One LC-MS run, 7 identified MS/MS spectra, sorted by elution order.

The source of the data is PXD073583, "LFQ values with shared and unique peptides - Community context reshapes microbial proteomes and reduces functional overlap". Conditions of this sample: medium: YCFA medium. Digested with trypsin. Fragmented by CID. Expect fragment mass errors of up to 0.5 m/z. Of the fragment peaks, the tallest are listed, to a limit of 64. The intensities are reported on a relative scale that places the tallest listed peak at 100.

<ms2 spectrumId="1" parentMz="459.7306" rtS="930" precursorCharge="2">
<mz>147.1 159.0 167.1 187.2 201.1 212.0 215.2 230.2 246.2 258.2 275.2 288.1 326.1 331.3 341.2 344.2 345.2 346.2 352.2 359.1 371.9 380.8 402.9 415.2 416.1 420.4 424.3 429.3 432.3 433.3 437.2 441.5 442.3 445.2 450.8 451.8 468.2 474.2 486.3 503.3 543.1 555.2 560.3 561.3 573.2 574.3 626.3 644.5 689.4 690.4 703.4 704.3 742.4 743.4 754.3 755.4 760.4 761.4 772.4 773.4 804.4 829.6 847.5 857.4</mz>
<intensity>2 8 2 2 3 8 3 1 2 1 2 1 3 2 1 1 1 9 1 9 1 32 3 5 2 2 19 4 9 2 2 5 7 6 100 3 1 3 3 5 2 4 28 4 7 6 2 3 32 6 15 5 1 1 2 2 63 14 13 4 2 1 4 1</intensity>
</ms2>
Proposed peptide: ASAEDVAQK
Est. probability: 99%
Other possibilities: nothing close
Explained peaks: 147.1 = y1; 159.0 = b2; 212.0 = b3-H2O; 275.2 = y2; 346.2 = y3; 359.1 = b4; 380.8 = y7^2; 424.3 = y8^2; 445.2 = y4; 450.8 = precursor-H2O^2; 474.2 = b5; 555.2 = b6-H2O; 560.3 = y5; 561.3 = y5 iso1; 573.2 = b6; 689.4 = y6; 690.4 = y6 iso1; 754.3 = b8-H2O; 760.4 = y7; 761.4 = y7 iso1; 772.4 = b8; 773.4 = b8 iso1; 847.5 = y8

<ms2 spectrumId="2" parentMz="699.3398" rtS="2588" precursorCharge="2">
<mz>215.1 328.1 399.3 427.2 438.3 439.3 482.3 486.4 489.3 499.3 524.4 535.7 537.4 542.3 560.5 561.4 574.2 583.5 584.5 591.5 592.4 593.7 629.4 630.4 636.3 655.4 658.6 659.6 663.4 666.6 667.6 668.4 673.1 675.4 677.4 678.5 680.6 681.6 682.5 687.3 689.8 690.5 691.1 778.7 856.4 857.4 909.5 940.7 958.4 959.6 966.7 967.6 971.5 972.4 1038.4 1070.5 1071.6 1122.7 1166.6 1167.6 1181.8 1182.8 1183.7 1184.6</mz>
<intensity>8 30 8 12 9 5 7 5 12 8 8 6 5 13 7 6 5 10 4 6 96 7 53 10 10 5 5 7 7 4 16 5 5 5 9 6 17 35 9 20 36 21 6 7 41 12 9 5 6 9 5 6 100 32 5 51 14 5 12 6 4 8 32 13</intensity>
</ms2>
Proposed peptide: TILVDYGM[Oxidation]EQGR
Est. probability: 99%
Other possibilities: nothing close
Explained peaks: 215.1 = b2 or y2-NH3; 328.1 = b3; 399.3 = a4; 486.4 = y8^2; 489.3 = y4; 524.4 = b5-H2O; 542.3 = b5; 583.5 = y10-H2O^2; 592.4 = y10^2; 636.3 = y5; 675.4 = y6-H2O; 690.5 = precursor-H2O^2; 856.4 = y7; 857.4 = y7 iso1; 909.5 = b8; 971.5 = y8; 972.4 = y8 iso1; 1070.5 = y9; 1071.6 = y9 iso1; 1166.6 = b10; 1167.6 = b10 iso1; 1183.7 = y10; 1184.6 = y10 iso1

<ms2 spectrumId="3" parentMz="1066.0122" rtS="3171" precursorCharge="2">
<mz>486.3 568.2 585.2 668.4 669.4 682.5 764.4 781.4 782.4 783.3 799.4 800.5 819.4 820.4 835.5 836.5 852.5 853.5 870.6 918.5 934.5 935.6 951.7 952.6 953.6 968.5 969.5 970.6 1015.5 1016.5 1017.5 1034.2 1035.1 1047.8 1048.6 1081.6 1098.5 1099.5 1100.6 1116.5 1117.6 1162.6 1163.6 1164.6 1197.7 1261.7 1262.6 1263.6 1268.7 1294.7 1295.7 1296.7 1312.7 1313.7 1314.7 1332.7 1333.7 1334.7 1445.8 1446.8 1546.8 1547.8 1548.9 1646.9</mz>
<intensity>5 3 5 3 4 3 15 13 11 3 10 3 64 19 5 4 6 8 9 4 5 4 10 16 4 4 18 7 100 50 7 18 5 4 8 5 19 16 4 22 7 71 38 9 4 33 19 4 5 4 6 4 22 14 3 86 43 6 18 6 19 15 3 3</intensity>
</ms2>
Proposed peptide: ANNADVTIAVM[Oxidation]PVPMEEASR
Est. probability: 90%
Other possibilities: nothing close
Explained peaks: 486.3 = b5; 568.2 = b6-NH3; 585.2 = b6; 668.4 = b7-H2O; 669.4 = b7-NH3; 781.4 = b8-H2O; 799.4 = b8; 800.5 = b8 iso1; 819.4 = y7; 820.4 = y7 iso1; 852.5 = b9-H2O; 853.5 = b9-NH3; 870.6 = b9; 918.5 = y8; 951.7 = b10-H2O; 952.6 = b10-NH3; 953.6 = b10-NH3 iso1; 969.5 = b10; 970.6 = b10 iso1; 1015.5 = y9; 1016.5 = y9 iso1; 1098.5 = b11-H2O; 1116.5 = b11; 1117.6 = b11 iso1; 1162.6 = y10; 1163.6 = y10 iso1; 1261.7 = y11; 1262.6 = y11 iso1; 1294.7 = b13-H2O; 1295.7 = b13-NH3; 1296.7 = b13-NH3 iso1; 1312.7 = b13; 1313.7 = b13 iso1; 1332.7 = y12; 1333.7 = y12 iso1; 1445.8 = y13; 1446.8 = y13 iso1; 1546.8 = y14; 1547.8 = y14 iso1

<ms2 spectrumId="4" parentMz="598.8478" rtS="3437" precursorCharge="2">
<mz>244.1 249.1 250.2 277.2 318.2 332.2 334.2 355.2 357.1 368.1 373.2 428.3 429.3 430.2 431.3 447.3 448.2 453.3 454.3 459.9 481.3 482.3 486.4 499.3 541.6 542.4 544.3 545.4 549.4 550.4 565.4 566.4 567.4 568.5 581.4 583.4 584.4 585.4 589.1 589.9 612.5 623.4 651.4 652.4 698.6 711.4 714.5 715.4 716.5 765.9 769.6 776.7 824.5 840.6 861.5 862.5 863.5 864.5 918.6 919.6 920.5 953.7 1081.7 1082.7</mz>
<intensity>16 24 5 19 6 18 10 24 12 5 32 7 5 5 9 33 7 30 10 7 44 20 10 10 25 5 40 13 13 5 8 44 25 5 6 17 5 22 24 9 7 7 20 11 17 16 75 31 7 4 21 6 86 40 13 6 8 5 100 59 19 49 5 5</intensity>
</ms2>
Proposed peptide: DQIAAIVLEPK
Est. probability: 99%
Other possibilities: nothing close
Explained peaks: 244.1 = b2 or y2; 355.2 = y3-H2O; 357.1 = b3; 373.2 = y3; 428.3 = b4; 481.3 = b5-H2O; 486.4 = y4; 499.3 = b5; 541.6 = y10^2; 585.4 = y5; 612.5 = b6; 698.6 = y6; 711.4 = b7; 769.6 = y7; 824.5 = b8; 840.6 = y8; 953.7 = y9; 1081.7 = y10

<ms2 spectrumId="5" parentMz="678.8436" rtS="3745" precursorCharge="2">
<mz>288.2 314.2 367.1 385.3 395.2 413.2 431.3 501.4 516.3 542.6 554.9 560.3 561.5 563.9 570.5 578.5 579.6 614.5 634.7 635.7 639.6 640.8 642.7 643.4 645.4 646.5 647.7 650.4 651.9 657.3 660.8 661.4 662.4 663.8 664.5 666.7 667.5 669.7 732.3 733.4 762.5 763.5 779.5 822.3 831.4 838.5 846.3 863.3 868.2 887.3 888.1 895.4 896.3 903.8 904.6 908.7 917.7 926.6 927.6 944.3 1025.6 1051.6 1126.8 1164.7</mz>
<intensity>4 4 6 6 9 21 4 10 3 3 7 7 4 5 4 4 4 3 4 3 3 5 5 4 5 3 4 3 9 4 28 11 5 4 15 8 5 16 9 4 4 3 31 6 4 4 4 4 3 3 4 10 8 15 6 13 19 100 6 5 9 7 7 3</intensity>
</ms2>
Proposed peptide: ETTVFDYNVLR
Est. probability: 99%
Other possibilities: nothing close
Explained peaks: 288.2 = y2; 314.2 = b3-H2O; 413.2 = b4-H2O; 431.3 = b4; 501.4 = y4; 560.3 = b5-H2O; 563.9 = y9^2; 578.5 = b5; 664.5 = y5; 669.7 = precursor-H2O^2; 762.5 = y6-NH3; 779.5 = y6; 838.5 = b7-H2O; 926.6 = y7; 927.6 = y7 iso1; 1025.6 = y8; 1051.6 = b9-H2O; 1126.8 = y9; 1164.7 = b10-H2O

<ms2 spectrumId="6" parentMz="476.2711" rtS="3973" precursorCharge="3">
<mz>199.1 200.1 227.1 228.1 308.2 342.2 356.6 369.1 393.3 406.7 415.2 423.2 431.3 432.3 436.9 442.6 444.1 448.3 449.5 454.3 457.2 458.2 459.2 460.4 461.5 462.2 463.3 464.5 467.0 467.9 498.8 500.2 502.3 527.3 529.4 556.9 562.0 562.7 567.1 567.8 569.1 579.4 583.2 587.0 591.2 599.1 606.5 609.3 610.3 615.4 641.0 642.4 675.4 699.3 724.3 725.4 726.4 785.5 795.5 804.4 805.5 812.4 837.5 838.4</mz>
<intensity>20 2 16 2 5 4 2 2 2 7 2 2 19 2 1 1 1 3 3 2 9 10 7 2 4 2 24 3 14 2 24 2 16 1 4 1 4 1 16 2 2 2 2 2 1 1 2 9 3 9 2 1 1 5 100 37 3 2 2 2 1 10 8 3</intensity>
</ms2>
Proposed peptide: NSNNVLGIIAGNIK
Est. probability: 90%
Other possibilities: nothing close
Explained peaks: 308.2 = y6^2; 406.7 = b8^2; 431.3 = y4; 432.3 = y4 iso1; 454.3 = b9-H2O^2; 463.3 = b9^2; 498.8 = b10^2; 502.3 = y5; 529.4 = b5; 615.4 = y6; 641.0 = b13^2; 699.3 = b7; 812.4 = b8

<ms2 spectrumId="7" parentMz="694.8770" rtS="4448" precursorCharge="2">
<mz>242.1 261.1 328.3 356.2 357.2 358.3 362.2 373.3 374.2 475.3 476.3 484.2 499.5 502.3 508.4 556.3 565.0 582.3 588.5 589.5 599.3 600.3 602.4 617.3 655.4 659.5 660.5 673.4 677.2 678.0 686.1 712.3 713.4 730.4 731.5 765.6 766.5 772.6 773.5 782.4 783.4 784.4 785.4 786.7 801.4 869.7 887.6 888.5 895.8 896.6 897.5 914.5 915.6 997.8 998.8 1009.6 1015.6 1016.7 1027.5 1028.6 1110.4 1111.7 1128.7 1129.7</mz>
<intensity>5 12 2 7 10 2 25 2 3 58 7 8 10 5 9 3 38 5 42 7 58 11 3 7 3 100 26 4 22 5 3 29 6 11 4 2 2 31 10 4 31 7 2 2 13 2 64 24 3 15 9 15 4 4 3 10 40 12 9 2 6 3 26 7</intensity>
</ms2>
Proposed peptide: EMLQDIAILTGGK
Est. probability: 99%
Other possibilities: nothing close
Explained peaks: 261.1 = b2 or y3; 356.2 = b3-H2O; 357.2 = b3-NH3; 358.3 = b3-NH3 iso1; 362.2 = y4; 374.2 = b3; 475.3 = y5; 476.3 = y5 iso1; 484.2 = b4-H2O; 499.5 = y10-H2O^2; 502.3 = b4; 508.4 = y10^2; 565.0 = y11^2; 588.5 = y6; 589.5 = y6 iso1; 599.3 = b5-H2O; 617.3 = b5; 659.5 = y7; 660.5 = y7 iso1; 686.1 = precursor-H2O^2; 712.3 = b6-H2O; 730.4 = b6; 731.5 = b6 iso1; 772.6 = y8; 773.5 = y8 iso1; 783.4 = b7-H2O; 801.4 = b7; 887.6 = y9; 888.5 = y9 iso1; 896.6 = b8-H2O; 914.5 = b8; 915.6 = b8 iso1; 1009.6 = b9-H2O; 1015.6 = y10; 1016.7 = y10 iso1; 1027.5 = b9; 1028.6 = b9 iso1; 1128.7 = y11; 1129.7 = y11 iso1